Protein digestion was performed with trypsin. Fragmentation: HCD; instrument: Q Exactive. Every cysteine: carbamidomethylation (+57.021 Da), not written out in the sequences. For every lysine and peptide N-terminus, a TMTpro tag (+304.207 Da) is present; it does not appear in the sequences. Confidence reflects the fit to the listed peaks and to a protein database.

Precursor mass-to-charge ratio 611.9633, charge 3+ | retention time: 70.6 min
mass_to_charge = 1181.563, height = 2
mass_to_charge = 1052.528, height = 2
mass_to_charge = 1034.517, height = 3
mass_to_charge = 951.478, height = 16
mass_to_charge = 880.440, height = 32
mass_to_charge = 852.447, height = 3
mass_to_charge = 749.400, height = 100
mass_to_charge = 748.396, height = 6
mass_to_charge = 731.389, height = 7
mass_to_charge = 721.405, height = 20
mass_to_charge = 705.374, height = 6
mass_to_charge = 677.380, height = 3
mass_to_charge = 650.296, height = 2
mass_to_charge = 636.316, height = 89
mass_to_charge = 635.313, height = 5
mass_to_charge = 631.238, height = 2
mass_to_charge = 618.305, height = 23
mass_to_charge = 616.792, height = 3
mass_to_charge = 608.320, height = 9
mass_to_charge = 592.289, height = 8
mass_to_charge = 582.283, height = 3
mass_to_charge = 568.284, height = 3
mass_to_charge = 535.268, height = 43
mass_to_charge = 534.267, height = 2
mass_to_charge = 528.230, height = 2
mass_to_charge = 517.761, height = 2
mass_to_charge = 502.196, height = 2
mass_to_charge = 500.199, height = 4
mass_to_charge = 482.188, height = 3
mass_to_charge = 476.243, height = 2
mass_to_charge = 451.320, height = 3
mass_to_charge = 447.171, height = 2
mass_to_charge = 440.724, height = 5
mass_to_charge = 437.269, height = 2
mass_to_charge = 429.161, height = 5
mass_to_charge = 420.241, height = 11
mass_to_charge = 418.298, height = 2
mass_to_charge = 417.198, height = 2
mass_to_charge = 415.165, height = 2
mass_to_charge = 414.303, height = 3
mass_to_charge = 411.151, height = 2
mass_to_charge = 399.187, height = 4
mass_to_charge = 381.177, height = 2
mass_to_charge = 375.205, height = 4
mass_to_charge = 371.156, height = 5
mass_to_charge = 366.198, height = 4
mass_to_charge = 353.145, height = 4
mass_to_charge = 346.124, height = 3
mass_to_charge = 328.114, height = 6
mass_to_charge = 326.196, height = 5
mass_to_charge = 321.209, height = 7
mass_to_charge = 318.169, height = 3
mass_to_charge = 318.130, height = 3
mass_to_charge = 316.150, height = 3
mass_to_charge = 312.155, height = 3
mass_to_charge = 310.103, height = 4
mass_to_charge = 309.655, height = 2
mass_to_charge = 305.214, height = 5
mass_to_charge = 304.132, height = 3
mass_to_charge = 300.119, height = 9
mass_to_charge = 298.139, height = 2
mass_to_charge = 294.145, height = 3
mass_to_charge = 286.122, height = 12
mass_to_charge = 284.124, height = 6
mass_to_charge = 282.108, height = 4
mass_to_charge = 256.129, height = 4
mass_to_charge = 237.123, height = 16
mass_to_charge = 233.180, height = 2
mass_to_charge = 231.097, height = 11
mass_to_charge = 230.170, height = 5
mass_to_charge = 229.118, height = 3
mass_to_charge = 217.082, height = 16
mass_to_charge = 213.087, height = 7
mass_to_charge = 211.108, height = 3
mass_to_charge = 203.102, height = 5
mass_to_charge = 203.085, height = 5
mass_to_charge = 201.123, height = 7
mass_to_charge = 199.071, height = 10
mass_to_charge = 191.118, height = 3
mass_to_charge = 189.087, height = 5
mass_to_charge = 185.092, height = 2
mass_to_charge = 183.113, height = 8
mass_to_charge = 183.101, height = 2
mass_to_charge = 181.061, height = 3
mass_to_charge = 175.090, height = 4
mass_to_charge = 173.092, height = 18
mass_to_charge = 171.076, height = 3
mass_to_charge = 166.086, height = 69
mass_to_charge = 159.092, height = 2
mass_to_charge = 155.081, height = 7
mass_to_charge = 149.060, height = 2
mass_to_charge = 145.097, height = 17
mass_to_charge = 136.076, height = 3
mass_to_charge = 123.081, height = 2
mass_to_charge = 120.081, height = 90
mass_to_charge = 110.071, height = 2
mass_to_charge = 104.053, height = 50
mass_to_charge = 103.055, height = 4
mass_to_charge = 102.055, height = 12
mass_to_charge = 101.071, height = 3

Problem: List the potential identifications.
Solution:
1. DDTIMATESEVTAF 99%

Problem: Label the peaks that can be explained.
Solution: 102.055 (E immonium); 104.053 (M immonium); 120.081 (F immonium); 145.097 (AT-CO internal); 155.081 (AT-H2O internal); 166.086 (y1); 173.092 (AT internal); 175.090 (MA-CO internal); 183.113 (VT-H2O internal); 189.087 (DT-CO internal); 199.071 (DT-H2O internal); 201.123 (VT internal); 203.085 (MA internal); 203.102 (TE-CO internal); 211.108 (EV-H2O internal); 213.087 (TE-H2O internal); 217.082 (DT internal); 229.118 (EV internal); 231.097 (TE internal); 237.123 (y2); 286.122 (MAT-H2O internal); 298.139 (SEV-H2O internal); 300.119 (TES-H2O internal); 304.132 (MAT internal); 305.214 (cleaved tag); 316.150 (SEV internal); 318.130 (TES internal); 328.114 (ESE-H2O internal); 346.124 (ESE internal); 417.198 (SEVT internal); 420.241 (b1); 447.171 (TESE internal); 535.268 (b2); 608.320 (a3); 618.305 (b3-H2O); 636.316 (b3); 721.405 (a4); 731.389 (b4-H2O); 749.400 (b4); 852.447 (a5); 880.440 (b5); 951.478 (b6); 1034.517 (b7-H2O); 1052.528 (b7); 1181.563 (b8)

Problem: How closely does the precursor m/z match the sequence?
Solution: A theoretical m/z of 611.9631 puts the error at +0.3 ppm.

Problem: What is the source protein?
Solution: Adenosine kinase (ADK, P55263), residues 286 to 299.